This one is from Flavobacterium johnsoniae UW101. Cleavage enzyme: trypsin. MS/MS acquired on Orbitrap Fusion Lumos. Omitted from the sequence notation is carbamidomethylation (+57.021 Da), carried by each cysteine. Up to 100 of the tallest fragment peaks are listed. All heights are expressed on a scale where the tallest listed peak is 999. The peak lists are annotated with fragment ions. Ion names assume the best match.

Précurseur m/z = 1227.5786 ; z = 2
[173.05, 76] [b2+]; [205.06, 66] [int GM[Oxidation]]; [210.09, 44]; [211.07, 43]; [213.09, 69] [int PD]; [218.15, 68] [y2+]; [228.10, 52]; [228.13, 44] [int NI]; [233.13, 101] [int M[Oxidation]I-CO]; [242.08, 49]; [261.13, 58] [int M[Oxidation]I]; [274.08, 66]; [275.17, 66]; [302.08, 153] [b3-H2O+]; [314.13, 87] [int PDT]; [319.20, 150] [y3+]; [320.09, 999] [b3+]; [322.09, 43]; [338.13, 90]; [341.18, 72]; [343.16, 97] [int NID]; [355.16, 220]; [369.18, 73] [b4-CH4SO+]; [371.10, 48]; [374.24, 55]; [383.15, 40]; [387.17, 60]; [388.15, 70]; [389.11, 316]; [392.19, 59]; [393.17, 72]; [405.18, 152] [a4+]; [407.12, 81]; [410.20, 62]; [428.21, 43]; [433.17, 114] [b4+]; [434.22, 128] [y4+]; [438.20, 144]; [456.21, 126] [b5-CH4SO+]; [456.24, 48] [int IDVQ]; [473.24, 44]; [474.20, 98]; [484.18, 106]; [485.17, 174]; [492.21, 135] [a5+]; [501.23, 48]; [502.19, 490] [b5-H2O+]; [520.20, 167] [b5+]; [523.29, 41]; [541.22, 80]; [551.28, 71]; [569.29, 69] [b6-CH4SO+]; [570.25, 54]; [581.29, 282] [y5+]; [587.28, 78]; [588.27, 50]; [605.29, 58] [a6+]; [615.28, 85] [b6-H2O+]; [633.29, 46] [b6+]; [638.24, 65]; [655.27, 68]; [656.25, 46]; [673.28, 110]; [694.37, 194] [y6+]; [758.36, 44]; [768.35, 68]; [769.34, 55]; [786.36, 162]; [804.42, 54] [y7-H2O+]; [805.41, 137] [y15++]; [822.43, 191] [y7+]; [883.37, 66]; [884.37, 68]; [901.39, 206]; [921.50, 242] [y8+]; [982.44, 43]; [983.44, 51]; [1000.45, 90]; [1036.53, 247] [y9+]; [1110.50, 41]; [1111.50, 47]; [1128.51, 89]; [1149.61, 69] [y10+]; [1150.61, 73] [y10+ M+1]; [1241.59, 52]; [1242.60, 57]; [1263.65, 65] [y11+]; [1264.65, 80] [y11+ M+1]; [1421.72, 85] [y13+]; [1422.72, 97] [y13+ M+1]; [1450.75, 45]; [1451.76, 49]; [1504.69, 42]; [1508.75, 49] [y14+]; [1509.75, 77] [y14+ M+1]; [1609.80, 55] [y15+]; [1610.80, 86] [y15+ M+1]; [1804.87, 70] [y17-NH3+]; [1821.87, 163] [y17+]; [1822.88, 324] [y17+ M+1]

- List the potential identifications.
  N[Deamidated]GM[Oxidation]ISLPDTSGTNIDVQIFDTAK [0.99]

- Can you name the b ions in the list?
  b2, b3, b4, b5 and b6.

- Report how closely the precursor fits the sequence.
  Compared with the calculated m/z (1227.5889), the error amounts to -8.4 ppm.

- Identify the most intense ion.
  At m/z 320.09 the ion is b3+, which denotes the first 3 residues (NGM), charge 1+.